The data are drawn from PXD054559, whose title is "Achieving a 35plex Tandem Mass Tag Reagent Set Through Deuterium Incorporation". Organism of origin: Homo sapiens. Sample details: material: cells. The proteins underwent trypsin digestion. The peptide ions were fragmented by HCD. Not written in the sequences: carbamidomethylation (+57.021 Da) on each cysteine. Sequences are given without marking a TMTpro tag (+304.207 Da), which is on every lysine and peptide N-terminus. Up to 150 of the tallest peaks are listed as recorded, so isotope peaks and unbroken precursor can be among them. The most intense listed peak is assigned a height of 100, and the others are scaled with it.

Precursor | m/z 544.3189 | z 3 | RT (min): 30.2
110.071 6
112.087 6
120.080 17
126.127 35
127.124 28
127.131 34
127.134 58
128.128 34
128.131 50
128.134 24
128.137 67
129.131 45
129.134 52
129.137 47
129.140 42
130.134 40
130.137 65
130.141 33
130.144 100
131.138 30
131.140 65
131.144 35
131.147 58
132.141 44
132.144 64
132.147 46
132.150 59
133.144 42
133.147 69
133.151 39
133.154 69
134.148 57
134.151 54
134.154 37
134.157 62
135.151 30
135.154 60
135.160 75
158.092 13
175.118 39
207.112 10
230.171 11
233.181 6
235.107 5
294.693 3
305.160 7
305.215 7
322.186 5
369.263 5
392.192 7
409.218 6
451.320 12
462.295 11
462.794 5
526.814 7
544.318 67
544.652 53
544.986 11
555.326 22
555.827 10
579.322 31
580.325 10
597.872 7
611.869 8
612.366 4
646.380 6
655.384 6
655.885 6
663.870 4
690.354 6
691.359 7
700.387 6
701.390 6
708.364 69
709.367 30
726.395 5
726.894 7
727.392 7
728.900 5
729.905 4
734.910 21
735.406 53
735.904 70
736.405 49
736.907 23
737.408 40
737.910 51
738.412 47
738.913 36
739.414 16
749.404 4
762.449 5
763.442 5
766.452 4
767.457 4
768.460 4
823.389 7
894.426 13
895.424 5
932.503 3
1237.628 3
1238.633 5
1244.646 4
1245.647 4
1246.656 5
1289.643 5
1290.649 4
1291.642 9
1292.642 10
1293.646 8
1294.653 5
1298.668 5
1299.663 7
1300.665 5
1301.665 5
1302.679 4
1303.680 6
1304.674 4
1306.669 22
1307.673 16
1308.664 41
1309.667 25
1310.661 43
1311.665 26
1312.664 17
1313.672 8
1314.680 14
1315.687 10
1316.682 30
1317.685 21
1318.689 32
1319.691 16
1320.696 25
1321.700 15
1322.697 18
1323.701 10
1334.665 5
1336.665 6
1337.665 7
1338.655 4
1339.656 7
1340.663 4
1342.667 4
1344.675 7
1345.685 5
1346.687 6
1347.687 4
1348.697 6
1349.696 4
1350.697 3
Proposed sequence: KADEGISFR, high, 99%
Modifications: only the fixed ones | Backbone bonds with an ion: 8 of 8 | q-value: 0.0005 | From protein: Peroxiredoxin-1 (PRDX1, Q06830) | Protein positions: 120-128 | Taxon: Homo sapiens | Neutral mass: 1629.935 Da | Specificity: one end was not made by the enzyme | Residues whose order the peaks leave open: none
Assignments:
y1	175.118
y2	322.186
y3	409.218
y5	579.322
y6	708.364
y7	823.389
y8	894.426
b1^2+	369.263
b3^2+	462.295
b4^2+	526.814
b5^2+	555.326
b6^2+	611.869
b7^2+	655.384
y1-NH3	158.092
y2-NH3	305.160
y3-NH3	392.192
y6-H2O	690.354
b7-H2O^2+	646.380
precursor^3+	544.318
Imm-R-NH3	112.087
Imm-F	120.080
whole tag	305.215
reporter ion	126.127
reporter ion	127.124
reporter ion	127.131
reporter ion	127.134
reporter ion	128.128
reporter ion	128.131
reporter ion	128.134
reporter ion	128.137
reporter ion	129.131
reporter ion	129.134
reporter ion	129.137
reporter ion	129.140
reporter ion	130.134
reporter ion	130.137
reporter ion	130.141
reporter ion	130.144
reporter ion	131.138
reporter ion	131.140
reporter ion	131.144
reporter ion	131.147
reporter ion	132.141
reporter ion	132.144
reporter ion	132.147
reporter ion	132.150
reporter ion	133.144
reporter ion	133.147
reporter ion	133.151
reporter ion	133.154
reporter ion	134.148
reporter ion	134.151
reporter ion	134.154
reporter ion	134.157
reporter ion	135.151
reporter ion	135.154
reporter ion	135.160
b3^2+ isotope	462.794
precursor^3+ isotope	544.652
precursor^3+ 2nd isotope	544.986
b5^2+ isotope	555.827
y5 isotope	580.325
b6^2+ isotope	612.366
b7^2+ isotope	655.885
y6 isotope	709.367
y8 isotope	895.424